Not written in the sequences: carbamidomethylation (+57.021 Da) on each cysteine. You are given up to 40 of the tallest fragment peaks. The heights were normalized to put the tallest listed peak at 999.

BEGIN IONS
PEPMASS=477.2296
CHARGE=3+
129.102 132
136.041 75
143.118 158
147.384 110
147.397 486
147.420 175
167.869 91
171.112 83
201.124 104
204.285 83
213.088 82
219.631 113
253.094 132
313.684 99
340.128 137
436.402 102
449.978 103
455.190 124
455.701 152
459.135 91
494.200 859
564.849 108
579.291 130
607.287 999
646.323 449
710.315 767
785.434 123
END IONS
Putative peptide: HDSPGLLSM(ox)ANSGK
Confidence: 0.90
Calculated mass: 1428.6667 Da
Mass error: +0.2 ppm
Intensity explained: 65%
Cleavages seen: 5 of 13
Observed mass: 1428.667 Da
Residues the ladder does not order: H1-D2, P4-G5, S8-K14
Annotated peaks: {"607.287": "b6", "494.200": "b5", "710.315": "y7", "646.323": "y7-CH4SO", "143.118": "int(GL-CO)", "340.128": "b3", "129.102": "y1-H2O", "253.094": "b2", "579.291": "a6", "201.124": "int(LS)", "171.112": "int(GL)"}

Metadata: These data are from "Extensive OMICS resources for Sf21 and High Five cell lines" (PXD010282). The study covers Spodoptera frugiperda and Trichoplusia ni. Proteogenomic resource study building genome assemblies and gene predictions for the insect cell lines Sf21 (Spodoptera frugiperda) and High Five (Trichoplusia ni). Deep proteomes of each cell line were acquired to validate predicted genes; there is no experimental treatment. Conditions of this sample: strain: High Five; material: cells; extract: tryptic peptides, high pH reversed-phase prefractionated; method: MaxQuant Andromeda peak list, HCD FTMS. The enzyme used for digestion was trypsin. Note that fragments of known charge are reported as if singly charged.